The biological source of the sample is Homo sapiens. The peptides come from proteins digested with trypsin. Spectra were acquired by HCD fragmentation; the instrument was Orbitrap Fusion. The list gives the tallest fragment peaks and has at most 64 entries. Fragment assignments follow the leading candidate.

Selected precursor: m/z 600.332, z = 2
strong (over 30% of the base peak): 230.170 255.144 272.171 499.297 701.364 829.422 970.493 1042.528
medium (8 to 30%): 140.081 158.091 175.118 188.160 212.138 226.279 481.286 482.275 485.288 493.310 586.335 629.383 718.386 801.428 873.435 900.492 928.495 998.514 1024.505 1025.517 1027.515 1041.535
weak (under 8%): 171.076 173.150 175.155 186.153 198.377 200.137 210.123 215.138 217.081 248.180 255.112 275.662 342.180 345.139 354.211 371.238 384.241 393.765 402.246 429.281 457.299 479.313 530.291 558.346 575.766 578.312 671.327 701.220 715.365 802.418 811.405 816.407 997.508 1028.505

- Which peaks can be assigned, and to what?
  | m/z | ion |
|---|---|
| 499.297 | y4+ |
| 230.170 | intact tag |
| 701.364 | b5+ |
| 255.144 | y2-NH3+ |
| 829.422 | b6+ |
| 272.171 | y2+ |
| 175.118 | y1+ |
| 928.495 | b7+ |
| 873.435 | y8+ |
| 485.288 | b3+ |
| 586.335 | b4+ |
| 900.492 | a7+ |
| 801.428 | a6+ |
| 482.275 | y4-NH3+ |
| 481.286 | y4-H2O+ |
| 158.091 | y1-NH3+ |
| 816.407 | y7+ |
| 371.238 | y3+ |
| 384.241 | b2+ |
| 345.139 | internal TDQ |
| 217.081 | internal TD |
| 457.299 | a3+ |
| 811.405 | b6-H2O+ |
| 715.365 | y6+ |
| 354.211 | y3-NH3+ |
| 558.346 | a4+ |

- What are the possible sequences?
  * (tmt)-PGTTDQVPR	confident, 99%

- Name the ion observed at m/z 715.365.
  m/z 715.365 is assigned as y6+, that is, the last 6 residues (TDQVPR), charge 1+.

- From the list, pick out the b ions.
  b2, b3, b4, b5, b6 and b7.

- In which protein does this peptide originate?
  Isoform LCRMP-4 of Dihydropyrimidinase-related protein 3 (DPYSL3, Q14195-2), residues 23 to 31.